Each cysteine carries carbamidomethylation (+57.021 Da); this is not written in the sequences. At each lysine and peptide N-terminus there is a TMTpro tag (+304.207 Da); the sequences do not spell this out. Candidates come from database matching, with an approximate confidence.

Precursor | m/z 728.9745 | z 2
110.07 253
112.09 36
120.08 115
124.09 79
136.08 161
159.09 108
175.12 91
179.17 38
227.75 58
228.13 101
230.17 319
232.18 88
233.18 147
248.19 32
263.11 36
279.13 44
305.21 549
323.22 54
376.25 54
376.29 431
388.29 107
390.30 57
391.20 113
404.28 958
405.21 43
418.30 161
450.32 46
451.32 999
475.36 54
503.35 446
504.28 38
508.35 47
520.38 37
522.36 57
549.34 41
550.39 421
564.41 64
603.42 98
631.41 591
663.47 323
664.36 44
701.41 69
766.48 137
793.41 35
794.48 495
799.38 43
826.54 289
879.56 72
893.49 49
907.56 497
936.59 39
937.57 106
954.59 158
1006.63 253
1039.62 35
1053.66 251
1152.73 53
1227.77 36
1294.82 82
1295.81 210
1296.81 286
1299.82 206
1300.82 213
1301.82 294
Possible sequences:
1. VVQYLVK - almost certain, 99%
Modified residues: only the fixed ones; Calculated monoisotopic mass: 1455.9310 Da; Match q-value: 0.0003; Protein match: Ankyrin repeat and KH domain-containing protein 1 (ANKHD1, Q8IWZ3); Protein positions: 1373-1379; Taxon: Homo sapiens; Stretches of unproven order: none
Peak identities:
110.07 253 unknown
112.09 36 unknown
120.08 115 unknown
124.09 79 unknown
136.08 161 imm Y
159.09 108 unknown
175.12 91 unknown
179.17 38 unknown
227.75 58 unknown
228.13 101 int(VQ)
230.17 319 unknown
232.18 88 unknown
233.18 147 unknown
248.19 32 unknown
263.11 36 unknown
279.13 44 unknown
305.21 549 whole tag
323.22 54 unknown
376.25 54 unknown
376.29 431 a1
388.29 107 unknown
390.30 57 unknown
391.20 113 int(VQY)
404.28 958 b1
405.21 43 int(QYL)
418.30 161 unknown
450.32 46 unknown
451.32 999 y1
475.36 54 a2
503.35 446 b2
504.28 38 int(VQYL)
508.35 47 unknown
520.38 37 unknown
522.36 57 unknown
549.34 41 unknown
550.39 421 y2
564.41 64 unknown
603.42 98 a3
631.41 591 b3
663.47 323 y3
664.36 44 unknown
701.41 69 unknown
766.48 137 a4
793.41 35 unknown
794.48 495 b4
799.38 43 unknown
826.54 289 y4
879.56 72 a5
893.49 49 unknown
907.56 497 b5
936.59 39 unknown
937.57 106 y5-NH3
954.59 158 y5
1006.63 253 b6
1039.62 35 unknown
1053.66 251 y6
1152.73 53 unknown
1227.77 36 unknown
1294.82 82 unknown
1295.81 210 unknown
1296.81 286 unknown
1299.82 206 unknown
1300.82 213 unknown
1301.82 294 unknown

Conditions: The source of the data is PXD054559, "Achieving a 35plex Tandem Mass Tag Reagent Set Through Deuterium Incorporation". Sample origin: Homo sapiens. Sample conditions: material: cells. Digestion: trypsin. The spectra were recorded with HCD fragmentation.